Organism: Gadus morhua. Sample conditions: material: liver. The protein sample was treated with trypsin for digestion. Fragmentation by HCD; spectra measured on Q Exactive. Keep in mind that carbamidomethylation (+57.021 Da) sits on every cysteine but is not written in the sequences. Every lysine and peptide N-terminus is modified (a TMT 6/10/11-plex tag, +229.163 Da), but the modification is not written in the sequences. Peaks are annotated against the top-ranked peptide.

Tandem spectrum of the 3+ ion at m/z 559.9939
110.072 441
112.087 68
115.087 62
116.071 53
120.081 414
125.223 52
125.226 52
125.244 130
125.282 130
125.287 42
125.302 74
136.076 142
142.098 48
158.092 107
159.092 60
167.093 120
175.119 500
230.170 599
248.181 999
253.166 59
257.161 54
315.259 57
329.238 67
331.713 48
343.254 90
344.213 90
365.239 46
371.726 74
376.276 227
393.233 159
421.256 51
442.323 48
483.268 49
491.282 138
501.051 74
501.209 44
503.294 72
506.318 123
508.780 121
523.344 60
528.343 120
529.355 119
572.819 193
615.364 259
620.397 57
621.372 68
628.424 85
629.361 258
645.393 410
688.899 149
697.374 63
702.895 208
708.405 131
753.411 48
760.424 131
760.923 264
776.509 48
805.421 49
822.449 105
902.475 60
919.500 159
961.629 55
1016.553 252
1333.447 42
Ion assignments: {"112.087": "immonium R-NH3", "120.081": "immonium F", "136.076": "immonium Y", "158.092": "y1-NH3+", "175.119": "y1+", "230.170": "cleaved tag", "257.161": "y2-NH3+", "331.713": "b3++", "365.239": "a1+", "371.726": "b4-NH3++", "393.233": "b1+", "421.256": "y3+", "506.318": "b2+", "508.780": "y9++", "572.819": "b8++", "621.372": "y5+", "629.361": "b9++", "645.393": "b3-NH3+", "702.895": "b10++", "708.405": "y6+", "805.421": "y7-NH3+", "822.449": "y7+", "902.475": "y8-NH3+", "919.500": "y8+", "1016.553": "y9+"}
Plausible peptides:
- YLRPPNSSLFVR (prob. 0.99)
Mods: only the fixed ones
Theoretical neutral mass: 1676.9565 Da
Mass error: +2.0 ppm
Bond coverage: 11 of 11
Neutral mass: 1676.960 Da